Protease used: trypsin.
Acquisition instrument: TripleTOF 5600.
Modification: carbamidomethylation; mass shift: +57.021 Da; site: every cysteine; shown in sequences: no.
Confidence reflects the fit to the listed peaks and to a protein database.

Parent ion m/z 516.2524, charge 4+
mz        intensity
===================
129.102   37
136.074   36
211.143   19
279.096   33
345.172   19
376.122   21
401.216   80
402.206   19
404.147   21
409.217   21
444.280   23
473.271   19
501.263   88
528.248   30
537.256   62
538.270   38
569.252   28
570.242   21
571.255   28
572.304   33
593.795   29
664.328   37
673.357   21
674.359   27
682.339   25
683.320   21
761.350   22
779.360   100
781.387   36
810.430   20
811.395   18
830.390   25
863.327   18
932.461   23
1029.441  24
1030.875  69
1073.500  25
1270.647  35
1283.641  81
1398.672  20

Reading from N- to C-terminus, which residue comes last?
R = arginine.

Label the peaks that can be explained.
y(3) +PER = 401.216 | y(4) +H = 538.270 | y(6) +DK = 781.387 | y(8) +EY = 1073.500 | y(8)++ = 537.256 | y(9)++ +I = 593.795 | y(10) +P = 1283.641 | y(11) +D = 1398.672 | b(3) +KTD = 345.172 | b(4) +G = 402.206 | b(5) +V = 501.263 | b(6) +Y = 664.328 | b(7) +D = 779.360 | y(8)-H2O++ = 528.248 | b(7)-H2O = 761.350 | a(5) = 473.271 | internal PI = 211.143 | internal YD = 279.096 | immonium Y = 136.074

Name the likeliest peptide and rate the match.
KTDGVYDPIEYDKHPER 0.99

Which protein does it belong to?
Alpha-aminoadipic semialdehyde synthase, mitochondrial (AASS, A0A8D0YUY5), residues 341 to 357; number of other genes with the same peptide: 4.

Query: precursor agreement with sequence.
From the calculated m/z, 516.2524, an error of +0.1 ppm follows.

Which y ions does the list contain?
y3, y4, y6, y8, y9, y10 and y11.